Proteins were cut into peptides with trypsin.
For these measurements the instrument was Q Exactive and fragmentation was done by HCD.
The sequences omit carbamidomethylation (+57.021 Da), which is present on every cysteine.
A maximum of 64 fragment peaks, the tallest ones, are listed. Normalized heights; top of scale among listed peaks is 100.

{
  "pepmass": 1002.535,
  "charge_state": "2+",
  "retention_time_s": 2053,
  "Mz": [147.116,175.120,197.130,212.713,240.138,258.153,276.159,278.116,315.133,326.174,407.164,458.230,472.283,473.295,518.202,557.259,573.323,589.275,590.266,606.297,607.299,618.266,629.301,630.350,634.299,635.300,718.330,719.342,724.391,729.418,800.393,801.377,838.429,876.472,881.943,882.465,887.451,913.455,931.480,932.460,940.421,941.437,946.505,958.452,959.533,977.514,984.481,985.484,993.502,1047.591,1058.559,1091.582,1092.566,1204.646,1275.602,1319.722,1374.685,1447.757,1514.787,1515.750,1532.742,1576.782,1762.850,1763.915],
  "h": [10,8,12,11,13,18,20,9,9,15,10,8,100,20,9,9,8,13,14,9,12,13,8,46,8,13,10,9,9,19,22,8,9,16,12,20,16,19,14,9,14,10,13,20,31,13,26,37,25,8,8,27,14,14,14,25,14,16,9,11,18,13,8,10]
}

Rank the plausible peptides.
1) AAVGEEKDINTFVGTPVEK - 0.99

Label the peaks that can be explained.
147.116 (y1); 197.130 (int PV); 276.159 (y2); 472.283 (y4); 557.259 (b6); 573.323 (y5); 629.301 (b12-H2O++); 630.350 (y6); 724.391 (y13++); 729.418 (y7); 800.393 (b8); 876.472 (y8); 881.943 (y16++); 913.455 (b9); 931.480 (y17++); 959.533 (y9-H2O); 977.514 (y9); 993.502 (p-H2O++); 1091.582 (y10); 1204.646 (y11); 1275.602 (b12); 1374.685 (b13); 1447.757 (y13); 1515.750 (b15-NH3); 1532.742 (b15)

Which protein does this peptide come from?
Proliferation marker protein Ki-67 (MKI67, P46013), residues 1909 to 1927.